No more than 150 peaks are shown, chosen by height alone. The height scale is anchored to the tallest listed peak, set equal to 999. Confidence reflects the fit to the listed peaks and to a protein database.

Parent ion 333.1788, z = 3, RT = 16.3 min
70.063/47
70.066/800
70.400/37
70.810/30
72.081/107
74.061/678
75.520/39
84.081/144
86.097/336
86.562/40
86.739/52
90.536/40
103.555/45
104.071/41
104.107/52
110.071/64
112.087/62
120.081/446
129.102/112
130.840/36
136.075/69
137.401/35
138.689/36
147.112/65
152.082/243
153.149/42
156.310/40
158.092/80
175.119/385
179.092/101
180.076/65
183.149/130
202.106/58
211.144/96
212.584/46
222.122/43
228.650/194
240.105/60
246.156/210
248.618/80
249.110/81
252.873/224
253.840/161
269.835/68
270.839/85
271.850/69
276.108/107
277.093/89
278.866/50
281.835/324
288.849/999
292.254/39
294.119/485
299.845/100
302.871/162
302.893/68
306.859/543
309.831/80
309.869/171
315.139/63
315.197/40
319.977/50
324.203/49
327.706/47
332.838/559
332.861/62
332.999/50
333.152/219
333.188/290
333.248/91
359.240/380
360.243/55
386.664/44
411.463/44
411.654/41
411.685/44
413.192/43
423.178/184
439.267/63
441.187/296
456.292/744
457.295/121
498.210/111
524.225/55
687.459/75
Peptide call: [Acetyl]-HNFTPLAR [probable]
Calculated mass: 996.5141 Da
Bond coverage: 7 of 7
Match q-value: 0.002
Precursor neutral mass: 996.515 Da
Order taken from the database: none
Annotation: 70.066 (imm P); 74.061 (imm T); 86.097 (imm L/I); 110.071 (imm H); 112.087 (imm R-NH3); 120.081 (imm F); 152.082 (a1); 158.092 (y1-NH3); 175.119 (y1); 180.076 (b1); 183.149 (int PL-CO); 211.144 (int PL); 212.584 (b3-NH3++); 228.650 (y4++); 246.156 (y2); 276.108 (b2-H2O); 277.093 (b2-NH3); 294.119 (b2); 359.240 (y3); 360.243 (y3 13C); 413.192 (a3); 423.178 (b3-H2O); 439.267 (y4-NH3); 441.187 (b3); 456.292 (y4); 457.295 (y4 13C); 524.225 (b4-H2O)

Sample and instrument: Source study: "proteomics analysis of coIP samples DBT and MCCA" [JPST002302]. The material is from Mus musculus. Sample details: treatment: IgG control pull-down. For digestion, trypsin was used. The instrument in this experiment was Q Exactive; ions were fragmented by HCD.